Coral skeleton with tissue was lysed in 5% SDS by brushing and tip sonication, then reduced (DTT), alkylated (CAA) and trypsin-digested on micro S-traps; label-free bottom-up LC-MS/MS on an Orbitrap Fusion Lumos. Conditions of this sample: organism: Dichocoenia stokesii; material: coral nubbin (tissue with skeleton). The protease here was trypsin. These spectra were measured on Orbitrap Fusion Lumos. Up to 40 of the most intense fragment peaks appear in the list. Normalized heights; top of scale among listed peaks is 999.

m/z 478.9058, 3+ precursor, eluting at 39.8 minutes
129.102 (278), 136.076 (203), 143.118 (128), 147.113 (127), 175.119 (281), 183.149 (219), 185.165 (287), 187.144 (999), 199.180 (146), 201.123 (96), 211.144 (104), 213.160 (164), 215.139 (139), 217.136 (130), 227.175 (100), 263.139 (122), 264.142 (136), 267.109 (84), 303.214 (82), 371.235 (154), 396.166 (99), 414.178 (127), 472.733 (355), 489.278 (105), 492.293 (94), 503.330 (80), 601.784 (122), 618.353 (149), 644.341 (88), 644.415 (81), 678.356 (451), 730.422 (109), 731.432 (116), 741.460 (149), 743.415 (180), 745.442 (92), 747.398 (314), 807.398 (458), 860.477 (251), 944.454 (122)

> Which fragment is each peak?
y1+ = 175.119, a2+ = 187.144, b2+ = 215.139, internal HE = 267.109, internal EFH-H2O = 396.166, internal EFH = 414.178, y8++ = 472.733, y4+ = 492.293, y10-H2O++ = 601.784, y6+ = 678.356, y7+ = 807.398, y8+ = 944.454

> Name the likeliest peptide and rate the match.
  TIEFHEGEVAFR, 99%

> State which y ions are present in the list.
y1, y4, y6, y7 and y8.